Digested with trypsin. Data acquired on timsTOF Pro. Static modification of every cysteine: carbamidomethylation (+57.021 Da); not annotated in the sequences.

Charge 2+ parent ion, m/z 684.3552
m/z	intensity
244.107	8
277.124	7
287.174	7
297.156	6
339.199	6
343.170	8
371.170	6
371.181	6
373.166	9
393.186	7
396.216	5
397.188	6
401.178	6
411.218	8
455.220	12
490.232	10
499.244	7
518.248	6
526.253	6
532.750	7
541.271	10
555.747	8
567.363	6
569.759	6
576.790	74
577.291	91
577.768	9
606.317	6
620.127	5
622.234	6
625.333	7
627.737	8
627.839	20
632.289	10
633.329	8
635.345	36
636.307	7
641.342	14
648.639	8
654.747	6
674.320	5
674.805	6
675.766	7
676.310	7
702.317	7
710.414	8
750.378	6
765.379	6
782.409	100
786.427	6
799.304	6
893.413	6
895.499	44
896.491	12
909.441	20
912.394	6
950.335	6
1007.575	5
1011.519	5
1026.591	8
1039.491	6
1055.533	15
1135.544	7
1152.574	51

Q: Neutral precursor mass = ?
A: A neutral mass of 1366.696 Da follows from (m/z − 1.00728) × 2.

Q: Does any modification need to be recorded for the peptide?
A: No, there is none to report.

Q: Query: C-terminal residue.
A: Arginine (R).

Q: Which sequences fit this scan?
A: SKPCIFPSIYR (prob. 0.99)

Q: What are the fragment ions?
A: 635.345 y5; 782.409 y6 +F; 895.499 y7 +I; 1055.533 y8 +C; 1152.574 y9 +P; 576.790 y9++; 765.379 y6-NH3; 1135.544 y9-NH3; 371.170 internal-PCI; 702.317 internal-PCIFPS; 577.291 y9++ iso1